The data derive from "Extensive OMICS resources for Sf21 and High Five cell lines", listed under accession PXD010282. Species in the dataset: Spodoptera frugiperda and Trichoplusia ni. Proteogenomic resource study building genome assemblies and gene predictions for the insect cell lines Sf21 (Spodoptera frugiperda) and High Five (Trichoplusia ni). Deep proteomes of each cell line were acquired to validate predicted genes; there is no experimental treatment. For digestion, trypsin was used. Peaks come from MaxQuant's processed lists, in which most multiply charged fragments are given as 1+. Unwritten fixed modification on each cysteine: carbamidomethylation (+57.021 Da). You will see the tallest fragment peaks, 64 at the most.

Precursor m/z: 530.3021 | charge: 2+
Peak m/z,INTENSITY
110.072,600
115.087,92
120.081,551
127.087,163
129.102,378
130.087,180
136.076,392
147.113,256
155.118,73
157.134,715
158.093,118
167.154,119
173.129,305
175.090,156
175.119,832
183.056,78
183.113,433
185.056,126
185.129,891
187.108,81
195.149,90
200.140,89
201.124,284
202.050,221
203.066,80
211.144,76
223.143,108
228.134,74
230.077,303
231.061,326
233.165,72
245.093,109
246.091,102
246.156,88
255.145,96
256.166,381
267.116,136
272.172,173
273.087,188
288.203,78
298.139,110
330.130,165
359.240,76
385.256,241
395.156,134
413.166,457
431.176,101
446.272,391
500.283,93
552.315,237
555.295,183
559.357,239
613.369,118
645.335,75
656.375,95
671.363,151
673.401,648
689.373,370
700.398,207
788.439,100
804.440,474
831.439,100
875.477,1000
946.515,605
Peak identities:
ion	m/z
y1+ +R	175.12
y2+ +A	246.16
y3+ +L	359.24
y4+ +S	446.27
y5+ +L	559.36
y6+ +N	673.40
y7+ +M	804.44
y8+ +A	875.48
y9+ +A	946.52
b2+ +IA	185.13
b3+ +A	256.17
y1-NH3+	158.09
y6-NH3+	656.38
a2+	157.13
internal LS-CO	173.13
internal LS-H2O	183.11
internal NL-CO	200.14
internal LS	201.12
internal NL	228.13
internal MN	246.09
Assignment: IAAMNLSLAR - 99%
Elemental formula: C45H82N14O13S
Calculated mass: 1058.5906 Da
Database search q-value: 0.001